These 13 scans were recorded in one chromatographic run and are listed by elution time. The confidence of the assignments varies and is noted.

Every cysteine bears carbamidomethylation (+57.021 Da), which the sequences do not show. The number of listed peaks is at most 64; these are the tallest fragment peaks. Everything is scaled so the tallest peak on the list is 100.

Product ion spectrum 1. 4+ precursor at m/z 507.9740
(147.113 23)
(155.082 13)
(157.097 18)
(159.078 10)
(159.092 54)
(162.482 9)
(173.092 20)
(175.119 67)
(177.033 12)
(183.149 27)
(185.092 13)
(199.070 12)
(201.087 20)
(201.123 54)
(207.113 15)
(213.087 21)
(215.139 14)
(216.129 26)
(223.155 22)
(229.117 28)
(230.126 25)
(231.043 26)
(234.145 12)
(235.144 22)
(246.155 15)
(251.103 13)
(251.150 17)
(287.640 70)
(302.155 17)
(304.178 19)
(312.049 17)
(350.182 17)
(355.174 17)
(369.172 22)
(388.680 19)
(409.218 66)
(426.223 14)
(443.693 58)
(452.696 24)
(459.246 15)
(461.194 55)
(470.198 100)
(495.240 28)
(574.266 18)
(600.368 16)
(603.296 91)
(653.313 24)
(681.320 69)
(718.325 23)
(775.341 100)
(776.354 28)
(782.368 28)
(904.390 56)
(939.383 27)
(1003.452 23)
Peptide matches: {"HIAHDYSDPLTWS[Phospho]HNR": "secure, 98%"}
PTMs: phosphorylation on S13; Mass error: +1.5 ppm; Bonds covered: 7 of 15; Measured neutral mass: 2027.867 Da; Residues whose order the peaks leave open: H1-I2, A3-H4, S7-D8, P9-S13, H14-N15
Fragment ions:
immonium W	159.092
y1+	175.119
a2+	223.155
b4++	230.126
b2+	251.150
b5++	287.640
b3-H2O+	304.178
b6++	369.172
y3+	426.223
b4+	459.246
b8-H2O++	461.194
b8++	470.198
y4-H3PO4+	495.240
b5+	574.266
y5-H3PO4+	681.320
y6-H3PO4+	782.368
b8+	939.383

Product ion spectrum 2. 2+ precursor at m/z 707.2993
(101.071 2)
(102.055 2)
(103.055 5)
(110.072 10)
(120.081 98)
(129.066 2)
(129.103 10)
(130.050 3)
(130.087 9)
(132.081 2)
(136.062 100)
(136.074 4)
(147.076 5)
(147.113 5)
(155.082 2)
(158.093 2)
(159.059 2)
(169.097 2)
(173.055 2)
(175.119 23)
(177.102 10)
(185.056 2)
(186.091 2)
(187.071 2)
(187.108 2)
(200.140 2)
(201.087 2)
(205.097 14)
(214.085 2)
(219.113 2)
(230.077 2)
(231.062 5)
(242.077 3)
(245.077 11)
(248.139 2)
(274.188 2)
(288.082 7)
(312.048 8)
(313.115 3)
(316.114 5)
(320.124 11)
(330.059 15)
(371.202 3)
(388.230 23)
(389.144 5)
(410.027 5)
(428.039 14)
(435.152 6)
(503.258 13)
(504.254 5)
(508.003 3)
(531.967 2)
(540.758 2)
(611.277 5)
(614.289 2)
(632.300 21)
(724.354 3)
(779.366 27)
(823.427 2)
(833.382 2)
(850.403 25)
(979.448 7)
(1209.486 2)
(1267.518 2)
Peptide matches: {"FGDDEAFEDNVR": "secure, 99%"}
PTMs: none; Mass error: -0.3 ppm; Bonds covered: 10 of 11; Measured neutral mass: 1412.584 Da; Residues whose order the peaks leave open: F1-G2
Fragment ions:
immonium E	102.055
immonium F	120.081
y1-NH3+	158.093
internal GD	173.055
y1+	175.119
a2+	177.102
internal EA	201.087
b2+	205.097
internal AF	219.113
internal DN	230.077
internal DD	231.062
internal DE	245.077
y2+	274.188
internal GDD	288.082
internal DEA	316.114
b3+	320.124
y3-NH3+	371.202
y3+	388.230
b4+	435.152
y4+	503.258
y5-H2O+	614.289
y5+	632.300
y6+	779.366
y7-NH3+	833.382
y7+	850.403
y8+	979.448

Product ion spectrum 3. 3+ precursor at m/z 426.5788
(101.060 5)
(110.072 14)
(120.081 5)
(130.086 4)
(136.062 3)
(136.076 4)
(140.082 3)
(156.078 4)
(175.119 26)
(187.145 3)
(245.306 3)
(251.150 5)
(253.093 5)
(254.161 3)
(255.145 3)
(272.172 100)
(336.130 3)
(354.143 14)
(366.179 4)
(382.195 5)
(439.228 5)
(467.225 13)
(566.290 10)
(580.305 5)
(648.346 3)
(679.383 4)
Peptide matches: {"ITDHLVVIDPR": "secure, 99%"}
PTMs: none; Mass error: +0.5 ppm; Bonds covered: 5 of 10; Measured neutral mass: 1276.715 Da; Residues whose order the peaks leave open: I1-H4, V7-D9
Fragment ions:
immonium H	110.072
y1+	175.119
a2+	187.145
internal HL	251.150
internal DH	253.093
y2-H2O+	254.161
y2-NH3+	255.145
y2+	272.172
internal TDH-H2O	336.130
internal TDH	354.143
internal DHL	366.179
a4+	439.228
b4+	467.225
b5+	580.305
b6+	679.383

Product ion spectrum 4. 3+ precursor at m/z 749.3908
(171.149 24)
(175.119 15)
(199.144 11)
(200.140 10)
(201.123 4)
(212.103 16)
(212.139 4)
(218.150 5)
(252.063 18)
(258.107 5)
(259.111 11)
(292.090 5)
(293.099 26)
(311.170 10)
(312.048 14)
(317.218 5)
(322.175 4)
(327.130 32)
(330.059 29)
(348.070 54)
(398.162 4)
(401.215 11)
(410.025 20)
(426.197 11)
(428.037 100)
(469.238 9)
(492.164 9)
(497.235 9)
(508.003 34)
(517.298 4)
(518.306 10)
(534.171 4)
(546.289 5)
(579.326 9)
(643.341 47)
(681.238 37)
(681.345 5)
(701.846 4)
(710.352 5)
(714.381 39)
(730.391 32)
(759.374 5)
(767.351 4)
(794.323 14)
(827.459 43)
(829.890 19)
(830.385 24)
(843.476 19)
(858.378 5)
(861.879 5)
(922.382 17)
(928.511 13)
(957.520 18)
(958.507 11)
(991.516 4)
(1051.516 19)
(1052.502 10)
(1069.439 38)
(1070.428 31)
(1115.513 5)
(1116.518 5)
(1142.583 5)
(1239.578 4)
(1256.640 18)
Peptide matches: {"VVYRPDINQGNYLAPNDVAK": "secure, 99%"}
PTMs: none; Mass error: +0.6 ppm; Bonds covered: 13 of 19; Measured neutral mass: 2245.151 Da; Residues whose order the peaks leave open: Y3-R4, P5-D6, Q9-G10, N16-D17, A19-K20
Fragment ions:
a2+	171.149
b2+	199.144
y2-H2O+	200.140
y2-NH3+	201.123
y2+	218.150
y3+	317.218
y6++	322.175
internal PND	327.130
internal PNDV	426.197
internal PNDVA	497.235
b4+	518.306
y5+	546.289
y6+	643.341
b12-NH3++	701.846
b12++	710.352
y7+	714.381
b6+	730.391
y8+	827.459
b7+	843.476
b8+	957.520
b10+	1142.583
b11+	1256.640

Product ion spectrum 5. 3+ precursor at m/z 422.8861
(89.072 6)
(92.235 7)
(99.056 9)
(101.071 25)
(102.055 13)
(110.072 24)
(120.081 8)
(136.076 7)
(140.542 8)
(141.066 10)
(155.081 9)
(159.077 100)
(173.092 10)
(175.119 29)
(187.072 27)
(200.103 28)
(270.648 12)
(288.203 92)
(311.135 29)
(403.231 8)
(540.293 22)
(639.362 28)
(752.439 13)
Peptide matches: {"DAEAQLVHDLR": "secure, 99%"}
PTMs: none; Mass error: +0.0 ppm; Bonds covered: 7 of 10; Measured neutral mass: 1265.636 Da; Residues whose order the peaks leave open: D1-A2, E3-Q5
Fragment ions:
immonium Q	101.071
immonium E	102.055
immonium H	110.072
a2+	159.077
y1+	175.119
b2+	187.072
internal AQ	200.103
y4++	270.648
y2+	288.203
y3+	403.231
y4+	540.293
y5+	639.362
y6+	752.439

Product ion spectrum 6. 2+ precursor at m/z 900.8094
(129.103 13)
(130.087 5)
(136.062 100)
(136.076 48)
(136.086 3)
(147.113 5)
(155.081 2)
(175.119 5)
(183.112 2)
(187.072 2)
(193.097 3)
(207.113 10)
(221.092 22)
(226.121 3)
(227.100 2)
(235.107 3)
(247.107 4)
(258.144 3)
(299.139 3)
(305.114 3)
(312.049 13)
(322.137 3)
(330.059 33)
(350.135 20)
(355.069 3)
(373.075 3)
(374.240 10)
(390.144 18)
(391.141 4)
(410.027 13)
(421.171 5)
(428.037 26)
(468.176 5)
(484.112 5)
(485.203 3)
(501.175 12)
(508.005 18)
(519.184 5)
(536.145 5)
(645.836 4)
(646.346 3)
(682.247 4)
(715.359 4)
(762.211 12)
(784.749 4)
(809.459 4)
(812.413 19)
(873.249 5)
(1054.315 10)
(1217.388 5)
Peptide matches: {"YGEYAYYEY[Phospho]EY[Phospho]K": "favoured, 70%", "YGEYAYY[Phospho]EYEY[Phospho]K": "outside chance, 25%"}
Measured neutral mass: 1799.604 Da
Fragment ions (top candidate):
y1-H2O+	129.103
y1-NH3+	130.087
immonium Y	136.076
y1+	147.113
a2+	193.097
b2+	221.092
a3+	322.137
b3+	350.135
y2+	390.144
internal GEYA	421.171
y3-H2O+	501.175
y3+	519.184
internal YEY[Phospho]	536.145
y4+	762.211
y5-H2O+	873.249
y6+	1054.315
y7+	1217.388

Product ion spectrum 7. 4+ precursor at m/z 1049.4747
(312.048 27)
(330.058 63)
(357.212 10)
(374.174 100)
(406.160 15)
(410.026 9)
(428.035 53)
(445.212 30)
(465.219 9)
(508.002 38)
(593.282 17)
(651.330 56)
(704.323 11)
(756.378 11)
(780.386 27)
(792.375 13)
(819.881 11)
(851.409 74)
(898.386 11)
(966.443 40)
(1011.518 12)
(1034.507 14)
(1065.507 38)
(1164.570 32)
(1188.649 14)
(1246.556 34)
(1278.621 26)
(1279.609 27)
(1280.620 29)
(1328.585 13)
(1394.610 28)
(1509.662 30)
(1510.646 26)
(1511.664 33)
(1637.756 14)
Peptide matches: {"LMEIAQQQHAQQQAGSADAQAS[Phospho]NAKDDDVVDAEFEEVK": "uncertain, 50%", "LMEIAQQQHAQQQAGS[Phospho]ADAQASNAKDDDVVDAEFEEVK": "uncertain, 40%"}
Measured neutral mass: 4193.870 Da
Fragment ions (top candidate):
y3-H2O+	357.212
b3+	374.174
internal EFE	406.160
internal MEIA	445.212
internal QQHA	465.219
y5+	651.330
y6+	780.386
y7+	851.409
y8+	966.443
y9+	1065.507
y10+	1164.570
y24-H3PO4++	1246.556
b11+	1278.621
y11+	1279.609
y11+ isotope	1280.620
y12+	1394.610
y13+	1509.662
y14+	1637.756

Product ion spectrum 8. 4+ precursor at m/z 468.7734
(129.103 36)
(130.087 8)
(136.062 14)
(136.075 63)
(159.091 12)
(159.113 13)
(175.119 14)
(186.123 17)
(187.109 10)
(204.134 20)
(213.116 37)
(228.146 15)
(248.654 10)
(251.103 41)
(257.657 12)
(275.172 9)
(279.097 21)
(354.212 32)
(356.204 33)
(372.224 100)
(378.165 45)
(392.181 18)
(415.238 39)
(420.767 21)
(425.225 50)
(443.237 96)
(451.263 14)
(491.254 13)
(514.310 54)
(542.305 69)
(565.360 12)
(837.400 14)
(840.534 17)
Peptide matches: {"RAQSVVDYLVAKGIPAGK": "probable, 90%"}
PTMs: none; Mass error: +0.9 ppm; Bonds covered: 8 of 17; Measured neutral mass: 1871.064 Da; Residues whose order the peaks leave open: R1-A2, V6-L9, V10-I14, G17-K18
Fragment ions:
y1-H2O+	129.103
y1-NH3+	130.087
immonium Y	136.075
y2-H2O+	186.123
y2-NH3+	187.109
y2+	204.134
b4-H2O++	213.116
b2+	228.146
internal DY-CO	251.103
y3+	275.172
internal DY	279.097
y4-H2O+	354.212
b3+	356.204
y4+	372.224
internal VDY	378.165
internal DYL	392.181
y9++	420.767
b4-H2O+	425.225
b4+	443.237
internal VDYL	491.254
a5+	514.310
b5+	542.305
y9+	840.534

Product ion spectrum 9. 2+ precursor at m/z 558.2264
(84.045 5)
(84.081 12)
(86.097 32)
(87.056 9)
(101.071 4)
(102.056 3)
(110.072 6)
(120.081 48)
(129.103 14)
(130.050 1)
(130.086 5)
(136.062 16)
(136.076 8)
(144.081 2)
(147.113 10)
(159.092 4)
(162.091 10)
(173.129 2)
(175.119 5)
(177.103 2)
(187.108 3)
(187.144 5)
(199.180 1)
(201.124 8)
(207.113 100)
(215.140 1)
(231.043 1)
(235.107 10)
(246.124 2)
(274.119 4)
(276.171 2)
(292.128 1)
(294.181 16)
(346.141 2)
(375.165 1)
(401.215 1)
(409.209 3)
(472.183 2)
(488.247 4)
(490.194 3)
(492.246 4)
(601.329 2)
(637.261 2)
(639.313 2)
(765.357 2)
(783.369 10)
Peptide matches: {"SFGSFT[Phospho]DFK": "uncertain, 50%", "SFGS[Phospho]FTDFK": "uncertain, 45%"}
Measured neutral mass: 1114.438 Da
Fragment ions (top candidate):
immonium K-NH3	84.081
immonium F	120.081
y1-H2O+	129.103
y1-NH3+	130.086
y1+	147.113
a2+	207.113
b2+	235.107
b3-H2O+	274.119
y2-H2O+	276.171
b3+	292.128
y2+	294.181
y3+	409.209
y4-H3PO4+	492.246
y5-H3PO4+	639.313
y7-H3PO4+	783.369

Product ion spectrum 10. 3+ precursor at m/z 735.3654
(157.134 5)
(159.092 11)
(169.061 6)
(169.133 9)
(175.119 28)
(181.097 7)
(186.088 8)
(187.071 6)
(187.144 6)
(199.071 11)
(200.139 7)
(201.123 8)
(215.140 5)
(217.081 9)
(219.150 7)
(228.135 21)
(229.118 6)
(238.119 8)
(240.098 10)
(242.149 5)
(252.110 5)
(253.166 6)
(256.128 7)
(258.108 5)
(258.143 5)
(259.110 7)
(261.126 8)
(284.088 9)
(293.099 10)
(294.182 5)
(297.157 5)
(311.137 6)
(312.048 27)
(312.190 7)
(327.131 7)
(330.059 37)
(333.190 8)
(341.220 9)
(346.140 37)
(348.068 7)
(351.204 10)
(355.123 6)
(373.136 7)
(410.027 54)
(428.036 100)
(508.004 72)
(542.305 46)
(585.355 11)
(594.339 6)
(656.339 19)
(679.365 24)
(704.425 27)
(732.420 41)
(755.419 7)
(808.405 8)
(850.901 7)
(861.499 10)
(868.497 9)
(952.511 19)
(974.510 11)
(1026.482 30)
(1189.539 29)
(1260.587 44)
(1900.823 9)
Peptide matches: {"DTFVGPTLIAYSMEHPGAAAR": "probable, 90%"}
PTMs: none; Mass error: +0.5 ppm; Bonds covered: 8 of 20; Measured neutral mass: 2203.074 Da; Residues whose order the peaks leave open: D1-T2, F3-I9, S12-M13, P16-A20
Fragment ions:
y1+	175.119
b2-H2O+	199.071
b2+	217.081
internal GPT-H2O	238.119
internal GPT	256.128
internal PTL-H2O	294.182
internal PGAA	297.157
internal PTL	312.190
b3-H2O+	346.140
y6+	542.305
y7+	679.365
y8+	808.405
y10+	1026.482
y11+	1189.539
y12+	1260.587

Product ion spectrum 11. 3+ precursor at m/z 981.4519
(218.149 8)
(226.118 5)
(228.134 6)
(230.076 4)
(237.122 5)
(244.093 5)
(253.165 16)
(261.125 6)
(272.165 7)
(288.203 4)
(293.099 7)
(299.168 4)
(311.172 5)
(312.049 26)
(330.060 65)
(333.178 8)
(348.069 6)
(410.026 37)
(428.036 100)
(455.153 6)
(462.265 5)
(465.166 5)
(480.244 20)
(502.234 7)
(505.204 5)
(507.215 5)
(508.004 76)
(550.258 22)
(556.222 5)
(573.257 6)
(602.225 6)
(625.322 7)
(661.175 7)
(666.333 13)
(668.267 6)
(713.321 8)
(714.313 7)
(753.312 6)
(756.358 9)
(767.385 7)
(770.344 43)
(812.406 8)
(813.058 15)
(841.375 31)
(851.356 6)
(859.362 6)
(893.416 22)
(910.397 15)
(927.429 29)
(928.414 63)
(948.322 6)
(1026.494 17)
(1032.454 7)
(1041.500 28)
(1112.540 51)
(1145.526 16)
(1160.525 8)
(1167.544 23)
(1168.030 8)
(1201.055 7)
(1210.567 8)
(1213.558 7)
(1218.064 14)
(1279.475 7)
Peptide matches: {"QNGDGFSTAATYAFDNGIALSAGYSSSNR": "probable, 90%"}
PTMs: none; Mass error: +7.6 ppm; Bonds covered: 8 of 28; Measured neutral mass: 2941.334 Da; Residues whose order the peaks leave open: Q1-F14, D15-I18, S25-R29
Fragment ions:
internal GDG	230.076
b5-NH3+	455.153
y5+	550.258
b6-NH3+	602.225
y6+	713.321
y7-NH3+	753.312
y15++	756.358
y7+	770.344
y8+	841.375
y9-H2O+	910.397
y9+	928.414
y10+	1041.500
y11+	1112.540

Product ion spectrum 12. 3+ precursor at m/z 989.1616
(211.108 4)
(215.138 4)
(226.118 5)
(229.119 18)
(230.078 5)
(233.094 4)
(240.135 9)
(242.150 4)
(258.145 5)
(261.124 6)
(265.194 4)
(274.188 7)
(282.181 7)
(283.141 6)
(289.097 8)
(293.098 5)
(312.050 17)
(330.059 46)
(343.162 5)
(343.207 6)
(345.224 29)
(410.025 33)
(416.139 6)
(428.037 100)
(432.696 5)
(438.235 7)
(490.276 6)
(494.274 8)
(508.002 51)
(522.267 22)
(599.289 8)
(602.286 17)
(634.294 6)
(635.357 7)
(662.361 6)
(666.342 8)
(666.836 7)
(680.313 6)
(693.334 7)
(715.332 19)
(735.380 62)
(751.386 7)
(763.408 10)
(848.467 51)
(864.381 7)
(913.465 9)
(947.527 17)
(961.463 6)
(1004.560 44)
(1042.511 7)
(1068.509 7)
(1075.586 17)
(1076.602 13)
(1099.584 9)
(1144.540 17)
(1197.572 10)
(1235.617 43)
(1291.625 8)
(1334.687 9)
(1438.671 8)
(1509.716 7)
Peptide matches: {"APALLAGHS[Phospho]LGEYSALVCAGVIGFADAVR": "probable, 90%"}
PTMs: phosphorylation on S9; Mass error: +2.1 ppm; Bonds covered: 13 of 28; Measured neutral mass: 2964.463 Da; Residues whose order the peaks leave open: A1-A3, L4-G11, Y13-L16, F24-D26, V28-R29
Fragment ions:
b3+	240.135
internal LAG	242.150
y2+	274.188
internal PAL	282.181
internal CAG	289.097
y3+	345.224
y10-NH3++	494.274
b12++	599.289
b14-H2O++	715.332
y7+	735.380
y15-NH3++	751.386
y8+	848.467
y9+	947.527
y10+	1004.560
b11+	1068.509
y11+	1075.586
b12-H3PO4+	1099.584
b23++	1144.540
b12+	1197.572
y12+	1235.617
y13+	1334.687

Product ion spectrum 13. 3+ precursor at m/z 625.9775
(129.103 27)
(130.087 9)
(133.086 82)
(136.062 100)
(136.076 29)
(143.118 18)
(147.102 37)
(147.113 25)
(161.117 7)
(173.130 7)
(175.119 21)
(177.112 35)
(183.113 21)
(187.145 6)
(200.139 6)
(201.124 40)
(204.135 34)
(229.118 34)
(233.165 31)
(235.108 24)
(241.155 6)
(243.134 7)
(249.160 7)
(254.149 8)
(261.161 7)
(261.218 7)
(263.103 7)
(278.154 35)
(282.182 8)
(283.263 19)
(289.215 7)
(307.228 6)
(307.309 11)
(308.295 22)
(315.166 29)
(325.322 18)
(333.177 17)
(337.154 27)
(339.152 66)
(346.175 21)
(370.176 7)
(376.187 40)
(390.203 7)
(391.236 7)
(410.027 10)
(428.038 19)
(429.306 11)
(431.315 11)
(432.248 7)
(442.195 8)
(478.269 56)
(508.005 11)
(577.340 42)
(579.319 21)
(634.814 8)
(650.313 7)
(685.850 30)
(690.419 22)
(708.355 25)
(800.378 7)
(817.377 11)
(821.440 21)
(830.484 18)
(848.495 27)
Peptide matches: {"IDFIDS[Phospho]SGLGTLVSLMK": "uncertain, 50%", "IDFIDSS[Phospho]GLGTLVSLMK": "uncertain, 50%"}
Measured neutral mass: 1874.911 Da
Fragment ions (top candidate):
y1-H2O+	129.103
y1-NH3+	130.087
y1+	147.113
a2+	201.124
b2+	229.118
y2+	278.154
internal SGLG	315.166
b3+	376.187
y3+	391.236
y4+	478.269
y5+	577.340
y6+	690.419
b8-H3PO4+	817.377
y8-H2O+	830.484
y8+	848.495
Another precursor seems to contribute: ISYISTGGGAFLEFVEGK (3+, m/z 625.65): y2+ 204.135, y3+ 333.177, y4+ 432.248, y6+ 708.355, y7+ 821.440

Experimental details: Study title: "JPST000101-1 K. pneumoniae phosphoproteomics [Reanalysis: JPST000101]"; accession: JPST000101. The origin of the sample is Klebsiella pneumoniae. Sample conditions: extract: phosphopeptide enrichment. The protease used was trypsin. Instrument of acquisition: TripleTOF 5600.